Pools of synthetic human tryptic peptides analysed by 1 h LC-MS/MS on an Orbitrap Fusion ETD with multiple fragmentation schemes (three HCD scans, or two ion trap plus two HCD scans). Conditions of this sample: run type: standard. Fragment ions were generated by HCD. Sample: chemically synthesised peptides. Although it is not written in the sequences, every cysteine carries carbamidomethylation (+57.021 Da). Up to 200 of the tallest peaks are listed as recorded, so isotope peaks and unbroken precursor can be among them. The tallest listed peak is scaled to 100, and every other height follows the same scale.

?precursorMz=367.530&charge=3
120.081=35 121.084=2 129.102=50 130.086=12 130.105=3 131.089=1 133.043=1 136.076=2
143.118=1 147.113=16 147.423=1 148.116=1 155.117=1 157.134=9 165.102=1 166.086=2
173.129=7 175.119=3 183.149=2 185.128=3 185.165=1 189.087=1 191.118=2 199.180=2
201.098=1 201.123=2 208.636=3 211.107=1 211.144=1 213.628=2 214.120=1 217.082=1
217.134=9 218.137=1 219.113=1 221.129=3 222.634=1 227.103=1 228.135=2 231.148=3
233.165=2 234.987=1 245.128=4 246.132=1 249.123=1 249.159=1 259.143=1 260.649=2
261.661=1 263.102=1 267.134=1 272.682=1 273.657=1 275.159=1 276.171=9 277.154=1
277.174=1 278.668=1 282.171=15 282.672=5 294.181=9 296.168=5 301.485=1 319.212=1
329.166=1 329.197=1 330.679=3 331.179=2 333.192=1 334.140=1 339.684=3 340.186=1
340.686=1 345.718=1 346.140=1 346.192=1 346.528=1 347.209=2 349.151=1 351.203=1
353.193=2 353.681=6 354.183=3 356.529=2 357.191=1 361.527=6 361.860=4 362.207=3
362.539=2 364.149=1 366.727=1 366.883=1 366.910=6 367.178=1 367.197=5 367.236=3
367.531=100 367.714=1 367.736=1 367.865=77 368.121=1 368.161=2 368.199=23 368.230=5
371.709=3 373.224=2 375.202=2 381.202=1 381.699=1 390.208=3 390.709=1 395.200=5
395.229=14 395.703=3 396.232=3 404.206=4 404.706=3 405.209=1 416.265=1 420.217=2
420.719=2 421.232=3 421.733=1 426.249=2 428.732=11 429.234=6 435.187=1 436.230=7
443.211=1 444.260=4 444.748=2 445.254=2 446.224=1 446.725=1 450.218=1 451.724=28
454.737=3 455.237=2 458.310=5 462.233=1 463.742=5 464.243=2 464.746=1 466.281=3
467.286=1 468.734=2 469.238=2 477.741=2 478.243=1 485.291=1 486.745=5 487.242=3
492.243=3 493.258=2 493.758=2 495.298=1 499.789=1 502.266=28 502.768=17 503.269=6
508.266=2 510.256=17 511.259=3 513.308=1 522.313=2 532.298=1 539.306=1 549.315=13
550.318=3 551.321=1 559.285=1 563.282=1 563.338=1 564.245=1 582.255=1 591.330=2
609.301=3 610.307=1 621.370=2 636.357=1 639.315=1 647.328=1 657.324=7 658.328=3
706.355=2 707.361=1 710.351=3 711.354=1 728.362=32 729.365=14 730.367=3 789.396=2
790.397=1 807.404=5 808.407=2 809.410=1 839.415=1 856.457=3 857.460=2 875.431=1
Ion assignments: 120.081 -> immonium F; 121.084 -> immonium F M+1; 129.102 -> y1-H2O; 130.086 -> y1-NH3; 130.105 -> y1-H2O M+1; 131.089 -> y1-NH3 M+1; 147.113 -> y1; 148.116 -> y1 M+1; 189.087 -> internal DT-CO; 191.118 -> internal AF-CO; 213.628 -> b4-H2O++; 214.120 -> b4-NH3++; 217.082 -> internal DT; 217.134 -> a2; 218.137 -> a2 M+1; 219.113 -> internal AF; 221.129 -> internal TF-CO; 222.634 -> b4++; 245.128 -> b2; 246.132 -> b2 M+1; 249.123 -> internal TF; 263.102 -> internal FD; 276.171 -> y2-H2O; 277.154 -> y2-NH3; 277.174 -> y2-H2O M+1; 294.181 -> y2; 296.168 -> b5++; 329.166 -> y5++; 334.140 -> internal AFD; 346.140 -> internal FDT-H2O; 347.209 -> internal FKA; 353.681 -> b6++; 354.183 -> b6++ M+1; 361.527 -> precursor-H2O+++; 361.860 -> precursor-H2O+++ M+1; 364.149 -> internal FDT; 367.531 -> precursor+++; 367.865 -> precursor+++ M+1; 368.199 -> precursor+++ M+2; 373.224 -> b3; 395.200 -> b7-H2O++; 395.229 -> y3; 395.703 -> b7-H2O++ M+1; 396.232 -> y3 M+1; 404.206 -> b7++; 404.706 -> b7++ M+1; 405.209 -> b7++ M+2; 416.265 -> a4; 420.217 -> y7-NH3++; 420.719 -> y7-NH3++ M+1; 426.249 -> b4-H2O; 428.732 -> y7++; 429.234 -> y7++ M+1; 435.187 -> internal AFDT; 444.260 -> b4; 462.233 -> internal KAFD; 468.734 -> b8-H2O++; 469.238 -> b8-H2O++ M+1; 477.741 -> b8++; 478.243 -> b8++ M+1; 492.243 -> y4-H2O; 493.258 -> y8-H2O++; 493.758 -> y8-H2O++ M+1; 502.266 -> y8++; 502.768 -> y8++ M+1; 503.269 -> y8++ M+2; 510.256 -> y4; 511.259 -> y4 M+1; 563.338 -> a5; 591.330 -> b5; 639.315 -> y5-H2O; 657.324 -> y5; 658.328 -> y5 M+1; 706.355 -> b6; 707.361 -> b6 M+1; 710.351 -> y6-H2O; 711.354 -> y6-H2O M+1; 728.362 -> y6; 729.365 -> y6 M+1; 730.367 -> y6 M+2; 789.396 -> b7-H2O; 790.397 -> b7-H2O M+1; 807.404 -> b7; 808.407 -> b7 M+1; 809.410 -> b7 M+2; 856.457 -> y7; 857.460 -> y7 M+1
Ranking:
1. PFKAFDTFK	firm
Modifications: none | Matched intensity: 70% | Backbone bonds with an ion: 8 of 8 | Neutral mass: 1099.568 Da | Residues whose order the peaks leave open: none